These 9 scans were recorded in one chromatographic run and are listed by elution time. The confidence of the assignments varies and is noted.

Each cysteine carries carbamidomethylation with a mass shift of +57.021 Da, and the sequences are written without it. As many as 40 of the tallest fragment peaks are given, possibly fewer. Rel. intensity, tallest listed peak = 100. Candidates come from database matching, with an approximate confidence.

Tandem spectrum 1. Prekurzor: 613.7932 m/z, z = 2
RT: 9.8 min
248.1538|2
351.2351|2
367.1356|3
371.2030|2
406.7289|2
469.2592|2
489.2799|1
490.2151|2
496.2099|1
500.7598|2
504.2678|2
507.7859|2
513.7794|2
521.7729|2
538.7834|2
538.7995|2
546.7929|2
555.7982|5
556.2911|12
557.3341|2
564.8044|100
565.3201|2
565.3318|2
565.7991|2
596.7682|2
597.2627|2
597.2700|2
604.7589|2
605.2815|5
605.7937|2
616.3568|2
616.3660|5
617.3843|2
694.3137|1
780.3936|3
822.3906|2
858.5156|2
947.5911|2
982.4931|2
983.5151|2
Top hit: NS(+79.97)SNKPAVTTK, 65% or NSS(+79.97)NKPAVTTK, 35%
Protein: Nucleolar and coiled-body phosphoprotein 1 (NOLC1, Q14978) | Position in protein: 386-396
Fragment matches for the first candidate:
y6	616.3660
y8	858.5156
b9++	490.2151
y10-H3PO4++	507.7859
b8-H3PO4	780.3936
b10-H3PO4	982.4931
prec-H3PO4++	564.8044
prec-NH3++	605.2815

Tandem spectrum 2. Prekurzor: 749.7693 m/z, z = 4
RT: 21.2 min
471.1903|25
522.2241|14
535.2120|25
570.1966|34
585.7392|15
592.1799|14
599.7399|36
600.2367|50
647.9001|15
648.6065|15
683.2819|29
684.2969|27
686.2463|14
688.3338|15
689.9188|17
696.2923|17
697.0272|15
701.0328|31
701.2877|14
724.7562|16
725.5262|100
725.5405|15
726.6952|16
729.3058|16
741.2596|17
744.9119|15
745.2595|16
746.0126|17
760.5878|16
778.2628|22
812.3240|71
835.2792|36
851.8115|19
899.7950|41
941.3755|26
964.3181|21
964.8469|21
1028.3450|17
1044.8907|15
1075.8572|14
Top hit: MHDGELEEQEEDDEKS(+79.97)DS(+79.97)EGGDLDK, 90%
Chemical formula: C111H172N30O61P2S | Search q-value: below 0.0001 | Protein: Midasin (MDN1, Q9NU22) | Position in protein: 4737-4761 | Order not fixed by the main ion series: M1-E5, D12-K25
Fragment matches:
y14++	835.2792
y15++	899.7950
y16++	964.3181
y17++	1028.3450
b5	570.1966
b6	683.2819
b7	812.3240
b8	941.3755
b8++	471.1903
b9++	535.2120
b10++	599.7399
prec-H2O++++	745.2595
b10++ isotope	600.2367

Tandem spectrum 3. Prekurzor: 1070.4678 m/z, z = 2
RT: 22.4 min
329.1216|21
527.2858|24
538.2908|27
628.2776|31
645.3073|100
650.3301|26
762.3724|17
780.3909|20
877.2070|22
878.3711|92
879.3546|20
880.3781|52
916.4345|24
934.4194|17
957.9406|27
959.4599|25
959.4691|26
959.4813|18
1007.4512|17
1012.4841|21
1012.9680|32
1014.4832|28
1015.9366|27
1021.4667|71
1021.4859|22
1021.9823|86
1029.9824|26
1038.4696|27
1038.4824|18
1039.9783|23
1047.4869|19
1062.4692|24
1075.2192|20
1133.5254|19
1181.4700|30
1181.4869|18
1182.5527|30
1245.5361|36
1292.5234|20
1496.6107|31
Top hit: M(+15.99)QAGQISVQSSEPSS(+79.97)PEPGK, 75% or M(+15.99)QAGQISVQSSEPS(+79.97)SPEPGK, 10%
Protein: Zinc finger E-box-binding homeobox 1 (ZEB1, P37275) | Position in protein: 632-651
Fragment matches for the first candidate:
y5	527.2858
y8	878.3711
y11	1181.4700
b6	645.3073
b9	959.4599
b11	1133.5254
y8-H3PO4	780.3909
y12-NH3	1292.5234
b3-H2O	329.1216
b6-NH3	628.2776
b12-NH3	1245.5361
prec-H3PO4++	1021.4859
prec-CH4SO++	1038.4696

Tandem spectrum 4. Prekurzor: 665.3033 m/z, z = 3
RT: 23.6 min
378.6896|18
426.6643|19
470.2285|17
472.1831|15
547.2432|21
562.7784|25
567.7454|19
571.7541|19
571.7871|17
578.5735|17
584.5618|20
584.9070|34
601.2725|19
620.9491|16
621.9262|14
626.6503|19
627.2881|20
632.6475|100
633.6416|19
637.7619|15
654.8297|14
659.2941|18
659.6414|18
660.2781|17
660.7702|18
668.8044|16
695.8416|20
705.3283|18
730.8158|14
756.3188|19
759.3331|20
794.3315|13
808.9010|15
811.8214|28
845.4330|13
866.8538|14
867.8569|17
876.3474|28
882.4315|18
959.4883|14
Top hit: HLEHAPS(+79.97)PSDVSNAPEVK, 45% or HLEHAPSPSDVS(+79.97)NAPEVK, 10% or HLEHAPSPS(+79.97)DVSNAPEVK, 5%
Fragment matches for the first candidate:
y11++	571.7871
y11-H2O++	562.7784
y13-H3PO4++	654.8297
y14-NH3++	730.8158
b12-H2O++	660.2781
prec-H3PO4+++	632.6475
prec-H2O+++	659.2941
prec-NH3+++	659.6414

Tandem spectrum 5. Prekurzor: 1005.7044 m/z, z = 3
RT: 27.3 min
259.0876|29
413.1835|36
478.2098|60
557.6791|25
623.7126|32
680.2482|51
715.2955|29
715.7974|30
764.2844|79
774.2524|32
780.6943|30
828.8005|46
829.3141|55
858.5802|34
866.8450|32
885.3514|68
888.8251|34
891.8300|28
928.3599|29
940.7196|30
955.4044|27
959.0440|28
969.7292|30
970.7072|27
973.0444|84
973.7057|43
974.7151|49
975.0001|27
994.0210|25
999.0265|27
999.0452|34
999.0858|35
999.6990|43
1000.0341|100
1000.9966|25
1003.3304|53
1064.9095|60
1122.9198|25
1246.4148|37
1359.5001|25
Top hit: HSTSPSLDS(+79.97)EYNEELNEDDS(+79.97)QSDEK, 30% or HSTSPS(+79.97)LDSEYNEELNEDDS(+79.97)QSDEK, 30% or HSTSPSLDSEY(+79.97)NEELNEDDS(+79.97)QSDEK, 15% or HSTS(+79.97)PSLDSEYNEELNEDDS(+79.97)QSDEK, 5%
Fragment matches for the first candidate:
y4	478.2098
y8	1003.3304
y10	1246.4148
y10++	623.7126
y11	1359.5001
y11++	680.2482
b4	413.1835
b13++	764.2844
b14++	828.8005
b15++	885.3514
y9-H2O++	557.6791
b13-H3PO4++	715.2955
prec-H3PO4+++	973.0444
prec-H2O+++	999.6990
prec-NH3+++	1000.0341
b13-H3PO4++ isotope	715.7974

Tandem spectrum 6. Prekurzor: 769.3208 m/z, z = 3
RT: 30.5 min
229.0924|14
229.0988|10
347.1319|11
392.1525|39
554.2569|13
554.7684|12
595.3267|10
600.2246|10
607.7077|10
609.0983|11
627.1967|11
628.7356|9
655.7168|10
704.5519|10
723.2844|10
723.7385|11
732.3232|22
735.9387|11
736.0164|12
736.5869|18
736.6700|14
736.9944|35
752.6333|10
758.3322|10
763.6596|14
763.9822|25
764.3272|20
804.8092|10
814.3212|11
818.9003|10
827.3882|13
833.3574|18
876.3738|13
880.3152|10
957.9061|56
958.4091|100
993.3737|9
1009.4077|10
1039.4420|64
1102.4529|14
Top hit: NNYYSSRFS(+79.97)PDSQYIDNR, 65% or NNYYSS(+79.97)RFSPDSQYIDNR, 10% or NNYYSSRFSPDS(+79.97)QYIDNR, 5%
Protein: Partitioning defective 3 homolog (PARD3, Q8TEW0) | Position in protein: 375-392
Fragment matches for the first candidate:
y9++	554.2569
y14++	876.3738
y15++	957.9061
y16++	1039.4420
b2	229.0924
b3	392.1525
b9++	600.2246
b16++	1009.4077
y14-H3PO4++	827.3882
b13-H2O++	804.8092
prec-H3PO4+++	736.6700
prec-NH3+++	763.6596
y15++ isotope	958.4091

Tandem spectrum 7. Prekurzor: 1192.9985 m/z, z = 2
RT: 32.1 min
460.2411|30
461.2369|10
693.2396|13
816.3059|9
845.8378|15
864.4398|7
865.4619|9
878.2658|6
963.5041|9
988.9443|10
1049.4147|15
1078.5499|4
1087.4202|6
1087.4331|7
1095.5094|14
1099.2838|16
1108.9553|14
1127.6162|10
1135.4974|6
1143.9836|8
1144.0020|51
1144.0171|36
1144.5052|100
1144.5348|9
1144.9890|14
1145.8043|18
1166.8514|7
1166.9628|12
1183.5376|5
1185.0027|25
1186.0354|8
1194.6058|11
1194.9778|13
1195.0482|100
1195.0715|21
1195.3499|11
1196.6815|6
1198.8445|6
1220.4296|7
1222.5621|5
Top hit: VIS(+79.97)DSESDIGGS(+79.97)DVEFKPDTK, 15% or VIS(+79.97)DSES(+79.97)DIGGSDVEFKPDTK, 15% or VIS(+79.97)DS(+79.97)ESDIGGSDVEFKPDTK, 10% or VISDSES(+79.97)DIGGS(+79.97)DVEFKPDTK, 10%
Fragment matches for the first candidate:
y4	460.2411
y7	864.4398
y8	963.5041
y9	1078.5499
b6-H2O	693.2396
prec-H3PO4++	1144.0020
prec-H3PO4++ isotope	1144.5052

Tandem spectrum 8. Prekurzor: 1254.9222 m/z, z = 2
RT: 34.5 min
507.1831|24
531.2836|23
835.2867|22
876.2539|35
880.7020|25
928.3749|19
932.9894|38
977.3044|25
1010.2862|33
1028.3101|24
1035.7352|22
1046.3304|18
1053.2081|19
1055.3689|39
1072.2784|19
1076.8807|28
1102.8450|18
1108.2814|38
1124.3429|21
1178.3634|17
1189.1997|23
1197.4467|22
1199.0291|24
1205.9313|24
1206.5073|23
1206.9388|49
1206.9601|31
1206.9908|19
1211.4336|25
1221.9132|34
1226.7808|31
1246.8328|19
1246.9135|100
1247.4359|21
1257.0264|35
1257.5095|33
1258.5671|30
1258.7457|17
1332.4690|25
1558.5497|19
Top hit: DSGS(+79.97)DEDFLMEDDDDSDYGSSK, 30% or DS(+79.97)GSDEDFLMEDDDDSDYGSSK, 20%
Fragment matches for the first candidate:
y12	1332.4690
b9	1046.3304
b8-H3PO4	835.2867
b9-H2O	1028.3101
prec-H3PO4++	1205.9313

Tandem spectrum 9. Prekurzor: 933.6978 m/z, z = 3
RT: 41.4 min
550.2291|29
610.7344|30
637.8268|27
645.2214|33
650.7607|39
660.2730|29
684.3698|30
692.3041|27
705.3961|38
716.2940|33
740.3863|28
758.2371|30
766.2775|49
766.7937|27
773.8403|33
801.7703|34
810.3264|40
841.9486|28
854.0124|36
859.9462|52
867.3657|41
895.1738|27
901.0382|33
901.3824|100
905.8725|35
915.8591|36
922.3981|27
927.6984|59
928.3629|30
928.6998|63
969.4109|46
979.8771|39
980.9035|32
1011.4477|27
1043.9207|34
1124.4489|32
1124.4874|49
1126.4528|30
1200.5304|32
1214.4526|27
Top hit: ENKT(+79.97)PEGS(+79.97)QGEVDWLQQYDMER, 90%
Chemical formula: C111H169N31O48P2S | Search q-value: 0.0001 | Protein: Ubiquitin carboxyl-terminal hydrolase 37 (USP37, Q86T82) | Position in protein: 783-804 | Order not fixed by the main ion series: E1-K3, T4-V12, W14-L15, D19-R22
Fragment matches:
y4	550.2291
y7	969.4109
y10++	692.3041
y19++	1214.4526
b13++	766.2775
b15++	915.8591
b16++	979.8771
b17++	1043.9207
b14-H3PO4++	810.3264
prec-H3PO4+++	901.0382
prec-H2O+++	927.6984

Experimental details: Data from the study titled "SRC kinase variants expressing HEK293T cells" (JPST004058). Organism: Homo sapiens. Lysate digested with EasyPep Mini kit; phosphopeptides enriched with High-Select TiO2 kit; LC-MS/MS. Conditions of this sample: strain: HEK293T; material: cell lysate; extract: TiO2 phosphopeptide enrichment; genotype: GFP only (control). Proteins were digested with trypsin.